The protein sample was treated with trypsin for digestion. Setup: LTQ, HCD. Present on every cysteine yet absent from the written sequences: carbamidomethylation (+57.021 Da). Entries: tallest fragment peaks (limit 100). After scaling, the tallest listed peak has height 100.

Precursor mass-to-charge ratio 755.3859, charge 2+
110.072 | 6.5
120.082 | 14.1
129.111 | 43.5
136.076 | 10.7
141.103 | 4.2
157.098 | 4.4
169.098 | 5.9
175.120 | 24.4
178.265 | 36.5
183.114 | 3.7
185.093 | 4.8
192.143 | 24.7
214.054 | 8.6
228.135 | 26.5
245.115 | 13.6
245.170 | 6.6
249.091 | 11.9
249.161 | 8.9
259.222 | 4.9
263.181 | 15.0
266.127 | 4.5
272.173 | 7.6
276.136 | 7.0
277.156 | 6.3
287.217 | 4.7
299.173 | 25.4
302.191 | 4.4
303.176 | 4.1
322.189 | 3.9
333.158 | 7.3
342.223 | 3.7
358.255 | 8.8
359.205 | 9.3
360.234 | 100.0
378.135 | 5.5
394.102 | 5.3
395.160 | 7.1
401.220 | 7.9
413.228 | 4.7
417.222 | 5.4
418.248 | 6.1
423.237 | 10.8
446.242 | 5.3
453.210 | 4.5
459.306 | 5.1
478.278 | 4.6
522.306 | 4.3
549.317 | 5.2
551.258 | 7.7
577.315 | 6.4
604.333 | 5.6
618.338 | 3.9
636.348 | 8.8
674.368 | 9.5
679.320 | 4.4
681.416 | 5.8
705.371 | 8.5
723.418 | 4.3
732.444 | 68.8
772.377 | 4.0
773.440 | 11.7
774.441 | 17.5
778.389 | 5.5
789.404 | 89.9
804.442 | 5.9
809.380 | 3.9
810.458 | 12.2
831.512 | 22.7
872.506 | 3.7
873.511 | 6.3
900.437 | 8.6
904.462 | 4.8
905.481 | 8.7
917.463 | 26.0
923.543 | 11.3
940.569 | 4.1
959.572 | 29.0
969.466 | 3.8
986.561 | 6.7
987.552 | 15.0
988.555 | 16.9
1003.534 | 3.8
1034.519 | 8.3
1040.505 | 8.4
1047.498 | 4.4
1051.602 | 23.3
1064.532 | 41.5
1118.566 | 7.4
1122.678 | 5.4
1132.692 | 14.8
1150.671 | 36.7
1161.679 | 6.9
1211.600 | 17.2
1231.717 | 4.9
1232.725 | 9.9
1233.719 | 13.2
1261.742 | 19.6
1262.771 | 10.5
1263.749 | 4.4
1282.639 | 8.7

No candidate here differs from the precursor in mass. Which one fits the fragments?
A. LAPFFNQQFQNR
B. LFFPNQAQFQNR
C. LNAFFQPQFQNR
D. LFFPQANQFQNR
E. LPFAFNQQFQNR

C fits best.

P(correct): 99%
Fragment ions:
175.120 → y1
417.222 → y3
789.404 → y6
917.463 → y7
1064.532 → y8
1211.600 → y9
1282.639 → y10
228.135 → b2
299.173 → b3
446.242 → b4
772.377 → y6-NH3
900.437 → y7-NH3
1047.498 → y8-NH3
418.248 → a4
333.158 → int. NAF
120.082 → imm. F